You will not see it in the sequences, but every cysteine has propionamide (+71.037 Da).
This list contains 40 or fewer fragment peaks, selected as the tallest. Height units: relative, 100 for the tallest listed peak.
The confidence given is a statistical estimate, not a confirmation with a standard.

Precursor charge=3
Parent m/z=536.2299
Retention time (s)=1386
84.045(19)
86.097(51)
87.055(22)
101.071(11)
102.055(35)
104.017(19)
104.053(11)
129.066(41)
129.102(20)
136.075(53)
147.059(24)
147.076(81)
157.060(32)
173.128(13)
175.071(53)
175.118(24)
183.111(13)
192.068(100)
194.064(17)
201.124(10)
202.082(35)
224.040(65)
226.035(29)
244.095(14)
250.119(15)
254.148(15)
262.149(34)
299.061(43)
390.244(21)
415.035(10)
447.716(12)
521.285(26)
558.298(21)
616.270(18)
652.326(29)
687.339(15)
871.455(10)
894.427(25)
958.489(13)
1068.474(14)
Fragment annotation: 175.12 y1 +R | 262.15 y2 +S | 390.24 y3 +K | 521.29 y4 +M | 652.33 y5 +M | 894.43 y7 +NQ | 447.72 y7++ | 1068.47 y8 +C | 616.27 y9++ +Y | 175.07 b2 +SS | 157.06 b2-H2O | 244.10 b3-H2O | 147.08 a2 | 202.08 SN internal | 84.05 Imm-Q-NH3 | 87.06 Imm-N | 101.07 Imm-Q | 104.05 Imm-M | 136.08 Imm-Y
Suggested sequence: SSSNYCNQMMKSR [99%]
Modifications: only the fixed ones | Formula: C62H103N21O23S3 | Error: -1.2 ppm | Bonds covered: 9 of 12 | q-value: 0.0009 | Protein match: Ribonuclease pancreatic (RNASE1, P61823) | Protein positions: 47-59 | Taxon: Bos taurus | Peptide ends: one end was not made by the enzyme

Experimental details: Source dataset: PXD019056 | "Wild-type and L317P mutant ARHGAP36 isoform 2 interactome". The sample was prepared from Mus musculus. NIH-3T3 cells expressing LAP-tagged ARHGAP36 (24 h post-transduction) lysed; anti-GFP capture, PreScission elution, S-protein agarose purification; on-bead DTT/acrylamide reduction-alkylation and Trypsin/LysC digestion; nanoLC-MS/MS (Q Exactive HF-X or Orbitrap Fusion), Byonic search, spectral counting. Conditions of this sample: strain: NIH-3T3; material: fibroblast cells; treatment: retroviral transduction of ARHGAP36-LAP; time: 24 hours after transduction; medium: DMEM with 10% calf serum; extract: LAP tandem affinity purification (anti-GFP and S-protein beads), on-bead digest. Protease used: trypsin.